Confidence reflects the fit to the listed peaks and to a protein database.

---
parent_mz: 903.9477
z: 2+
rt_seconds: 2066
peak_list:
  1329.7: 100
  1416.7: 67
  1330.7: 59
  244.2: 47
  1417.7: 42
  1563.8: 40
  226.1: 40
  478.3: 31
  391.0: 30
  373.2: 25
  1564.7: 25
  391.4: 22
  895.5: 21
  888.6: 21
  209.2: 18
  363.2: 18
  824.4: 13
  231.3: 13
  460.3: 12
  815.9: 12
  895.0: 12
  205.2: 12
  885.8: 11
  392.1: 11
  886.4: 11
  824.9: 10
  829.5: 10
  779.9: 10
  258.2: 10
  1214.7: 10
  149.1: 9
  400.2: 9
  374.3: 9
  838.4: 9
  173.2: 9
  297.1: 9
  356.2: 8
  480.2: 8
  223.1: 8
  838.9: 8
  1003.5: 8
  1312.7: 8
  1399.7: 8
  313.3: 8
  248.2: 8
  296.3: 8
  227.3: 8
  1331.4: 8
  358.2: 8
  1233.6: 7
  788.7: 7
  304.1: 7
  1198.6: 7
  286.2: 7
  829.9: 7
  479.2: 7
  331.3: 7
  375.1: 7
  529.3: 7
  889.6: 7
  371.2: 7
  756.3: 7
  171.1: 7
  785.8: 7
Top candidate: DKFSPTQDRPESSTVL
Est. probability: 90%
Modifications: none
Molecular formula: C77H123N21O29
Monoisotopic mass: 1805.8796 Da
Matched intensity: 62%
Bonds covered: 7 of 15
Measured neutral mass: 1805.881 Da
Order not shown by the fragments: D1-K2, P5-Q7, R9-T14
Ions assigned: 226.1: b2-H2O; 231.3: y2; 244.2: b2; 363.2: a3; 373.2: b3-H2O; 391.4: b3; 460.3: b4-H2O; 478.3: b4; 479.2: b4 13C; 529.3: b9-H2O++; 838.4: b15++; 888.6: y8; 889.6: y8 13C; 895.0: precursor-H2O++; 1003.5: y9; 1214.7: y11-H2O; 1312.7: y12-NH3; 1329.7: y12; 1330.7: y12 13C; 1399.7: y13-NH3; 1416.7: y13; 1417.7: y13 13C; 1563.8: y14; 1564.7: y14 13C

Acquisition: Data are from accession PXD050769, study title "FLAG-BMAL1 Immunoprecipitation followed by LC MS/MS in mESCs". The sample was prepared from Mus musculus. Nuclear extracts; anti-FLAG IP on Protein G magnetic beads; on-bead reduction, alkylation, trypsin digestion; C18 desalting. nanoLC (50 cm C18, 60 min gradient) on Orbitrap Fusion Lumos, positive DDA, HCD with ion-trap MS2. Sample conditions: strain: embryonic stem cells; material: nuclear extract; genotype: FLAG-BMAL1 expressing; treatment: anti-FLAG immunoprecipitation; extract: anti-FLAG pull-down, on-bead tryptic digest. Digestion of the proteins employed trypsin. Method used for fragmentation: HCD. Fragment tolerance: 0.5 m/z.